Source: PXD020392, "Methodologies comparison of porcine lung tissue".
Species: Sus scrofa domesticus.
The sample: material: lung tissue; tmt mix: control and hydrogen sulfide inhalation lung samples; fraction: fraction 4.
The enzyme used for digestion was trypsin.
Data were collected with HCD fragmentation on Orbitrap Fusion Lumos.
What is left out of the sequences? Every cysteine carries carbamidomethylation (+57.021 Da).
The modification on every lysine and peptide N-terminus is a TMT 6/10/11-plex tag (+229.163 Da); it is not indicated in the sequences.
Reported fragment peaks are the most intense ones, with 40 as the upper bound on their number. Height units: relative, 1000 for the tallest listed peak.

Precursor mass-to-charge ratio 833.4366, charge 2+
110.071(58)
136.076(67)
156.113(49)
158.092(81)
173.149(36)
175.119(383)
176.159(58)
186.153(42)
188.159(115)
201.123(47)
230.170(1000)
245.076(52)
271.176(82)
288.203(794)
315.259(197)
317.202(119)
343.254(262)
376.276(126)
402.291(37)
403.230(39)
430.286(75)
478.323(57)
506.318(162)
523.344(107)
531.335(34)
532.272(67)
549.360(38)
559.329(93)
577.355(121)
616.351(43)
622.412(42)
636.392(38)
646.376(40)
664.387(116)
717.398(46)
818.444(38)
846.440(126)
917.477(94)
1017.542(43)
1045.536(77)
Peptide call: LYASLGANDEDIR
P(correct): 99%
PTMs: only the fixed ones
Formula: C69[13C]4H117N18[15N]O25
Theoretical neutral mass: 1664.8573 Da
Mass error: +0.8 ppm
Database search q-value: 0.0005
Observed mass: 1664.859 Da
Explained peaks: 230.170 = cleaved tag, 288.203 = y2, 175.119 = y1, 343.254 = b1, 315.259 = a1, 506.318 = b2, 577.355 = b3, 664.387 = b4, 271.176 = y2-NH3, 158.092 = y1-NH3, 136.076 = Y immonium, 532.272 = y4, 478.323 = a2, 245.076 = DE internal, 201.123 = SL internal, 646.376 = b4-H2O, 403.230 = y3, 636.392 = a4, 549.360 = a3
Apparently also in the isolation window: SLEGTEAQVFK/2 at m/z 833.98, with 376.276 = y1, 430.286 = b2, 523.344 = y2, 559.329 = b3, 616.351 = b4, 622.412 = y3, 717.398 = b5, 846.440 = b6, 917.477 = b7, 1045.536 = b8